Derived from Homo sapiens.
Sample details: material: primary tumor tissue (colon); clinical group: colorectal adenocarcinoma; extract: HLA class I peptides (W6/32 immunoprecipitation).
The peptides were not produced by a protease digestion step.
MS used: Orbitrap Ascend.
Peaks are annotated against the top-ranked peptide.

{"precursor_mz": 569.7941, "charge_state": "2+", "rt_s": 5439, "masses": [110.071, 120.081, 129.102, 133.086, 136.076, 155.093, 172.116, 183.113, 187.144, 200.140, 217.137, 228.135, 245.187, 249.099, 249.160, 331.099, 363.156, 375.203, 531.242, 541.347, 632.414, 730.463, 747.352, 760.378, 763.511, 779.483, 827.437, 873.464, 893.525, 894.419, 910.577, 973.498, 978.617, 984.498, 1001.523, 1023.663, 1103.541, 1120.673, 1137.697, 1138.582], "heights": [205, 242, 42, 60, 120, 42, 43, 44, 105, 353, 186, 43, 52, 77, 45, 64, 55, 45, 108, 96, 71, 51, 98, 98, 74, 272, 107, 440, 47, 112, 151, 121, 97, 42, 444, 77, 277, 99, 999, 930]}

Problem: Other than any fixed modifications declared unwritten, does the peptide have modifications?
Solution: No modifications to list.

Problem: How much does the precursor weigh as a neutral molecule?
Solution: Applying (m/z − 1.00728) × 2 yields 1137.574 Da.

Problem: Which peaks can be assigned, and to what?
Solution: y(6)+ (760.378), y(7)+ (873.464), y(8)+ (1001.523), b(8)+ (973.498), y(8)-NH3+ (984.498), b(2)-NH3+ (249.099), p+ (1138.582), imm H (110.071), imm F (120.081)

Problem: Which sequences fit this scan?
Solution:
1. HQLFRGFSF (99%)

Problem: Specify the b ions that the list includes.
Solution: b8.